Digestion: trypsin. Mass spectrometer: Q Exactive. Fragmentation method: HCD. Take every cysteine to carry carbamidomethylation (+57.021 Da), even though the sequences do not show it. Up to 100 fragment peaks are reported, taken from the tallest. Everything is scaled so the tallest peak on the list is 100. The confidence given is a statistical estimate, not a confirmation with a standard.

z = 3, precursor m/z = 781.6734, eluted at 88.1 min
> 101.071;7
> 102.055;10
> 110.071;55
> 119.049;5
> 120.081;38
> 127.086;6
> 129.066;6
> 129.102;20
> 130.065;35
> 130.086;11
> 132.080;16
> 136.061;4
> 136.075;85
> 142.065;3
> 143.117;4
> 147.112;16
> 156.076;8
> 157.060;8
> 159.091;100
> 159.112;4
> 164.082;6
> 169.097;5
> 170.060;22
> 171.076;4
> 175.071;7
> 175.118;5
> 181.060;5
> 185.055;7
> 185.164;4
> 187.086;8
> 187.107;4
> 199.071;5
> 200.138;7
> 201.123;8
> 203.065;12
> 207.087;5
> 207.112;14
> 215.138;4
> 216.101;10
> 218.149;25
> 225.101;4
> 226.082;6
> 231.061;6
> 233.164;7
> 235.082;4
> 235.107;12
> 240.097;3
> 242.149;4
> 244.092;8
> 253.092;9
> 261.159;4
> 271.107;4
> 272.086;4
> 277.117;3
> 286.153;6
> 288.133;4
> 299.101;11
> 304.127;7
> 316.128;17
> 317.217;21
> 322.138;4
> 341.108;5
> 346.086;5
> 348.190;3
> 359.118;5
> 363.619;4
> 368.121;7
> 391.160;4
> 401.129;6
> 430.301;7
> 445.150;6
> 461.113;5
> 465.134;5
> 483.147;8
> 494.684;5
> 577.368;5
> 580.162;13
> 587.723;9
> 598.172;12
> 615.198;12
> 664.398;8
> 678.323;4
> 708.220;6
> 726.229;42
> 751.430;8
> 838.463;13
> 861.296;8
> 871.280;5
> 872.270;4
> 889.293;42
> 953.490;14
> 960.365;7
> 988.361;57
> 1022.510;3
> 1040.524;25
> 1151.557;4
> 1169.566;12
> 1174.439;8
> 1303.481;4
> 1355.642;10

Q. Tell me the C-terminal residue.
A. K, lysine.

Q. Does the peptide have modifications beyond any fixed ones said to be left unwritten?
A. Yes. Modification(s): deamidation on N2.

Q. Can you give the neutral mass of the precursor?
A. It is 2341.998 Da, since (m/z − 1.00728) × 3 gives that value.

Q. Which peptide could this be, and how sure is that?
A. HN[+0.9840]DDDQYVWESDSSSFIVAK (confidence 98%)

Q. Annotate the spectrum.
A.
mz,ion
101.071,imm Q
102.055,imm E
110.071,imm H
120.081,imm F
129.102,y1-H2O
130.086,y1-NH3
136.075,imm Y
147.112,y1
157.060,SS-H2O internal
159.091,imm W
159.112,y3++
175.071,SS internal
185.055,SD-H2O internal
200.138,y2-H2O
201.123,y2-NH3
203.065,SD internal
207.112,SF-CO internal
218.149,y2
231.061,N[+0.9840]D internal
233.164,FI-CO internal
235.082,b2-H2O
235.107,SF internal
244.092,DQ internal
253.092,b2
261.159,FI internal
286.153,VW internal
288.133,WE-CO internal
304.127,SSF-H2O internal
316.128,WE internal
317.217,y3
322.138,SSF internal
346.086,N[+0.9840]DD internal
348.190,SFI internal
359.118,DDQ internal
363.619,b6++
368.121,b3
430.301,y4
445.150,b7++
461.113,N[+0.9840]DDD internal
465.134,b4-H2O
483.147,b4
494.684,b8++
577.368,y5
580.162,b5-H2O
587.723,b9++
598.172,b5
664.398,y6
678.323,y12++
708.220,b6-H2O
726.229,b6
751.430,y7
838.463,y8
861.296,a7
871.280,b7-H2O
872.270,b7-NH3
889.293,b7
953.490,y9
960.365,a8
988.361,b8
1022.510,y10-H2O
1040.524,y10
1151.557,y11-H2O
1169.566,y11
1174.439,b9
1303.481,b10
1355.642,y12